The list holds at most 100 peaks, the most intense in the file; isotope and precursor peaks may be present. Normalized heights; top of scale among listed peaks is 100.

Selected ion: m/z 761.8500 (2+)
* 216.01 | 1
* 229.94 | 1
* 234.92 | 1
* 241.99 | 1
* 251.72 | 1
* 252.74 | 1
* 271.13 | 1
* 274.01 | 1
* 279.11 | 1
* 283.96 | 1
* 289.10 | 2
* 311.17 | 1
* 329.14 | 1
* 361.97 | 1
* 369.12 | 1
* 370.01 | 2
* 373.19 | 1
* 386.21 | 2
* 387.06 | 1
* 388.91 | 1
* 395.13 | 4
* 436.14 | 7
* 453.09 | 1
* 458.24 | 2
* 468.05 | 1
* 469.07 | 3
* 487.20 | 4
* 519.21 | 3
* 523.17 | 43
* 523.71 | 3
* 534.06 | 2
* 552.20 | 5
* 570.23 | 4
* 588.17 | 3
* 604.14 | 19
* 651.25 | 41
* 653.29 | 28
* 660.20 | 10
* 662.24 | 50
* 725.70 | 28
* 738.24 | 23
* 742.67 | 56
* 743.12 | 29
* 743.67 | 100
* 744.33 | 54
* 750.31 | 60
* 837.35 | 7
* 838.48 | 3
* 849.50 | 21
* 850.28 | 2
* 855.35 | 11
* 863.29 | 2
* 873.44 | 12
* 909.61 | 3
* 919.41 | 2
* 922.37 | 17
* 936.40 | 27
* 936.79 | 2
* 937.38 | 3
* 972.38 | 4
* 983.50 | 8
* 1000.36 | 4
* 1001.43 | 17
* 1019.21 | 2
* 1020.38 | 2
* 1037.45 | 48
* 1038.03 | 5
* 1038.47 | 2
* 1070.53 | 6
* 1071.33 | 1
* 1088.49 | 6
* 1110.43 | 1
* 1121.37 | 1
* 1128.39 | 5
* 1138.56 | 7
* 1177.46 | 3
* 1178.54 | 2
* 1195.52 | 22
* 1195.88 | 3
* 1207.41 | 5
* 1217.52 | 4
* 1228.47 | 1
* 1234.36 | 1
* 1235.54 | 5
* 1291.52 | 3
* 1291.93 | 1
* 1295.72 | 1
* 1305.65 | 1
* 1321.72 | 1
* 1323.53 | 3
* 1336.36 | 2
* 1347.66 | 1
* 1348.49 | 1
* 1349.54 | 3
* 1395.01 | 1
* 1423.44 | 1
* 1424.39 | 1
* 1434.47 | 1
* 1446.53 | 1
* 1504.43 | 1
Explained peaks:
m/z 395.13: y3
m/z 523.17: y4
m/z 660.20: y5
m/z 922.37: y7
m/z 1037.45: y8
m/z 519.21: y8^2
m/z 1207.41: y10
m/z 604.14: y10^2
m/z 1336.36: y11
m/z 1000.36: b9
m/z 1128.39: b10
m/z 1291.52: b11
m/z 458.24: a5
m/z 972.38: a9
Peptide matches:
  VSEGIDFDHQYGR [probable, 90%]
Cleavages seen: 8 of 12
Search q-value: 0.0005
Neutral mass: 1521.685 Da
Residues whose order the peaks leave open: V1-S2, G4-I5, F7-D8, G12-R13

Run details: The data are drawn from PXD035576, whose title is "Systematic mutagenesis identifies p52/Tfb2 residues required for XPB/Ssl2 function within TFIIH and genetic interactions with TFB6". Species sampled: Saccharomyces cerevisiae. The sample: material: Rad3-protein A immunoprecipitate (TFIIH) from whole-cell extract; medium: CSM minus leucine; extract: IgG pull-down, TEV elution, trypsin digest. Proteins were digested with trypsin. Instrument = Orbitrap Eclipse. Expect fragment mass errors of up to 0.5 m/z.